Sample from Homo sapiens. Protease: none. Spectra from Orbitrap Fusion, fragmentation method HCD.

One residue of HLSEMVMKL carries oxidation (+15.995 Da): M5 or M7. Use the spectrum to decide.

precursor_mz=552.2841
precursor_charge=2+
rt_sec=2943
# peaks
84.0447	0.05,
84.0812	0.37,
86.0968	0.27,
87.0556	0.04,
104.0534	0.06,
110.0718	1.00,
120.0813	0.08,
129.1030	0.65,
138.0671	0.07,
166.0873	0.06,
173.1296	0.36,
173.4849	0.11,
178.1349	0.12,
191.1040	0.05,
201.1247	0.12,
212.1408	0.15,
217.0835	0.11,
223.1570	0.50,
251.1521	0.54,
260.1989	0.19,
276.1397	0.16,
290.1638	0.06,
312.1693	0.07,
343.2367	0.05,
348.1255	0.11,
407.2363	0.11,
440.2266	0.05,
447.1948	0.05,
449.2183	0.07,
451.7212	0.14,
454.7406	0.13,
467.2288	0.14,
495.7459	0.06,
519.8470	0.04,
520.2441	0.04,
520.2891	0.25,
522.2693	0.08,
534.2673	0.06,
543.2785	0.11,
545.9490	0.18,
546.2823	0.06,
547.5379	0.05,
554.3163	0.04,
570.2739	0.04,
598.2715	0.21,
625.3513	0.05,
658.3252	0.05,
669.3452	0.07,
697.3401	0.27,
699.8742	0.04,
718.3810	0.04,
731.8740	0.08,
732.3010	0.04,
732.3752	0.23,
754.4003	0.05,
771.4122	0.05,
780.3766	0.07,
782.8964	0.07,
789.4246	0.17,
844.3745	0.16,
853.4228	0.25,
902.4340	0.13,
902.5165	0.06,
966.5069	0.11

With the modification on M7 there is a fit to y3 at 407.2363, b5 at 598.2715 and b6 at 697.3401; with it on M5 there is not. It is on M7, making the peptide HLSEMVM[+15.9949]KL.

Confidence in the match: 99%
Labelled peaks: 260.1989 y2, 407.2363 y3, 853.4228 y7, 966.5069 y8, 251.1521 b2, 467.2288 b4, 598.2715 b5, 697.3401 b6, 844.3745 b7, 343.2367 y3-CH4SO, 789.4246 y7-CH4SO, 449.2183 b4-H2O, 780.3766 b7-CH4SO, 223.1570 a2, 570.2739 a5, 669.3452 a6, 520.2891 p-CH4SO 2+, 543.2785 p-H2O 2+, 173.1296 internal-LS-CO, 201.1247 internal-LS, 217.0835 internal-SE, 276.1397 internal-M[+15.9949]K, 348.1255 internal-SEM, 447.1948 internal-SEMV, 84.0447 immonium E-H2O, 84.0812 immonium K-NH3, 86.0968 immonium L/I, 104.0534 immonium M, 110.0718 immonium H